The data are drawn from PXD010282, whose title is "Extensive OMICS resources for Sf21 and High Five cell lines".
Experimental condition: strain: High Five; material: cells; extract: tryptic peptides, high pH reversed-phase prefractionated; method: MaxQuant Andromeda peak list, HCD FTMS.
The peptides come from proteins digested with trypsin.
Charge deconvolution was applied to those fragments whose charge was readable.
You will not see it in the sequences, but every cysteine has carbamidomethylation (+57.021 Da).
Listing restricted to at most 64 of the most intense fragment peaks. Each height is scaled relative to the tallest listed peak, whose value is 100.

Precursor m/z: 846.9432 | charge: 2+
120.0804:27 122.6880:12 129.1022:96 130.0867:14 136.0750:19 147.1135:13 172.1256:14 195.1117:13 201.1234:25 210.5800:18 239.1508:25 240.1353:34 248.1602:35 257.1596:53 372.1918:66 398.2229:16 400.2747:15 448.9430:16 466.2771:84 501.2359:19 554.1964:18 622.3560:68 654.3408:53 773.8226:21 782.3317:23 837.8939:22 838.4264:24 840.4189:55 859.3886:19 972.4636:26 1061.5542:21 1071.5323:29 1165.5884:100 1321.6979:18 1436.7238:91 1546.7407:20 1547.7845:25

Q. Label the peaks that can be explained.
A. 147.1135 (y1), 248.1602 (y2), 622.3560 (y5), 1321.6979 (y12), 1436.7238 (y13), 257.1596 (b2), 372.1918 (b3), 859.3886 (b8), 972.4636 (b9), 1071.5323 (b10), 129.1022 (y1-H2O), 130.0867 (y1-NH3), 1061.5542 (y9-NH3), 239.1508 (b2-H2O), 240.1353 (b2-NH3), 838.4264 (prec-NH3²⁺), 120.0804 (immonium F)

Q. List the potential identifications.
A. KQN[Deamidated]GVSEDLVFNLTK
Confidence: 99%

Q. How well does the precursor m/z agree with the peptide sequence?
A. Using the theoretical m/z of 846.9438, one obtains an error of -0.7 ppm.

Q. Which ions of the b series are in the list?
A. b2, b3, b8, b9 and b10.

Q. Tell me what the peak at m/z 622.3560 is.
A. The identity of the m/z 622.3560 peak is y5: the last 5 residues (FNLTK), charge 1+.

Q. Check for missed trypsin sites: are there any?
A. 1 found, after K1.